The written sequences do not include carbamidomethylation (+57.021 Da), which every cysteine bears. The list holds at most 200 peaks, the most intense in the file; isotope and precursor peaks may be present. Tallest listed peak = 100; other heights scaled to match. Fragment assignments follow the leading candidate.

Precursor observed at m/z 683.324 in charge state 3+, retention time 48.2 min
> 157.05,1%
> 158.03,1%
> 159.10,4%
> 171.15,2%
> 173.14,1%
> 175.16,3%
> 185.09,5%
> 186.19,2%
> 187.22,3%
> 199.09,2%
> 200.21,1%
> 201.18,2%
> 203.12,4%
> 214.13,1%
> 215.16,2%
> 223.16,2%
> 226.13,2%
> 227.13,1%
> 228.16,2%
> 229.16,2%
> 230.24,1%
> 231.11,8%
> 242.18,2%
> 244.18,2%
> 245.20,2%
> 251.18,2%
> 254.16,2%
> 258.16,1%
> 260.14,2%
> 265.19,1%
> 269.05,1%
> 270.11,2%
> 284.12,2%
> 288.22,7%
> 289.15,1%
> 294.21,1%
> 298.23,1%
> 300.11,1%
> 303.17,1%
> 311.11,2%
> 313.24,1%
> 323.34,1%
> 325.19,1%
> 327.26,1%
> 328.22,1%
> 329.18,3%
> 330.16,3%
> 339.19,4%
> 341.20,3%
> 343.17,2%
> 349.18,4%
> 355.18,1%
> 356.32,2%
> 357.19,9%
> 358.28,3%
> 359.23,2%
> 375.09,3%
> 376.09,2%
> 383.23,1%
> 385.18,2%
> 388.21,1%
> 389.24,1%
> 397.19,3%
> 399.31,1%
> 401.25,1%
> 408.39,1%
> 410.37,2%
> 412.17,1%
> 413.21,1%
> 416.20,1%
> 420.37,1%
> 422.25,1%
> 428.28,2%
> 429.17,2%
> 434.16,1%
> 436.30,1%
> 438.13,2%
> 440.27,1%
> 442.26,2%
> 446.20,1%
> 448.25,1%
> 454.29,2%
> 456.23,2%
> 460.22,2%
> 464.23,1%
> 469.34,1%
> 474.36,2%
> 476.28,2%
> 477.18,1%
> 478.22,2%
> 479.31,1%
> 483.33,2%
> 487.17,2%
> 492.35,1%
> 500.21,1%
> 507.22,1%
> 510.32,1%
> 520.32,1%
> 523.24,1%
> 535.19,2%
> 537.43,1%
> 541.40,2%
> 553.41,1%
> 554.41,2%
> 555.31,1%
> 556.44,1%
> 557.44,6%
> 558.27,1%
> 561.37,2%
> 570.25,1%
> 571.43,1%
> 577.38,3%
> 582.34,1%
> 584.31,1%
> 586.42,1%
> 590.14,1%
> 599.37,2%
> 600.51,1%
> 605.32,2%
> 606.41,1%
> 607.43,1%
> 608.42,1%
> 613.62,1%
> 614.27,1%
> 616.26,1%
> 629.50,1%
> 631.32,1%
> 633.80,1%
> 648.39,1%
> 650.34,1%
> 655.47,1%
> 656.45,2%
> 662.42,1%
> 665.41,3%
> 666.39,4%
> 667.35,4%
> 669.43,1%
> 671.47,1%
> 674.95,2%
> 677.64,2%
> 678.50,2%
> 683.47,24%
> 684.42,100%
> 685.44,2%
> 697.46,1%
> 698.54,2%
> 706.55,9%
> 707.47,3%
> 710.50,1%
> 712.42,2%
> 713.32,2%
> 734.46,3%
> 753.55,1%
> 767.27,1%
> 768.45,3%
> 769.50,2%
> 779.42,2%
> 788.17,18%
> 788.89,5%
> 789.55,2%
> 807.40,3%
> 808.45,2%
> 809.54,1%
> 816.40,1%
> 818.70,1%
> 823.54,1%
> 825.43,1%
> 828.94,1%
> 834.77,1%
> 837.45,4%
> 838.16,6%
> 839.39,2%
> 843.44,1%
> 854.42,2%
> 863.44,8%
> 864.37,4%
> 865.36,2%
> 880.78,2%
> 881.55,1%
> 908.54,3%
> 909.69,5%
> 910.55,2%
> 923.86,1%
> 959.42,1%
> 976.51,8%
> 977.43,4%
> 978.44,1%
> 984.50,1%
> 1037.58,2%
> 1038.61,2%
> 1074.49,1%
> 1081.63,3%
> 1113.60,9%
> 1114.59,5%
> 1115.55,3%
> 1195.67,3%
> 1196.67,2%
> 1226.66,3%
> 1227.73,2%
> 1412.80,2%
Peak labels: 175.16 y1, 288.22 y2, 389.24 y3, 476.28 y4, 605.32 y5, 734.46 y6, 863.44 y7, 976.51 y8, 1113.60 y9, 557.44 y9^2+, 1226.66 y10, 706.55 y12^2+, 788.17 y13^2+, 837.45 y14^2+, 909.69 y16^2+, 231.11 b2, 375.09 b4, 270.11 b3-H2O, 357.19 b4-H2O, 456.23 b5-H2O, 203.12 a2, 260.14 a3, 358.28 b4-H2O 13C, 864.37 y7 13C, 977.43 y8 13C, 1114.59 y9 13C, 1227.73 y10 13C
Best hit: DDGSVYGQIHIEEESTIR [almost certain, 99%]
Molecular formula: C86H134N24O34
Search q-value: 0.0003
Protein: Synemin (SYNM, O15061)
Species: Homo sapiens

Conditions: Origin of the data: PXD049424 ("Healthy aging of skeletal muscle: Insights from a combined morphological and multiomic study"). The analysed material came from Homo sapiens. Recorded for this sample: material: skeletal muscle biopsy; clinical group: healthy (no neuromuscular disorder); extract: whole tissue protein lysate, tryptic digest. The digestion used trypsin. The measurements used Orbitrap Fusion Lumos as the mass spectrometer and HCD for fragmentation. Fragment masses are of low resolution, good to about 0.5 m/z.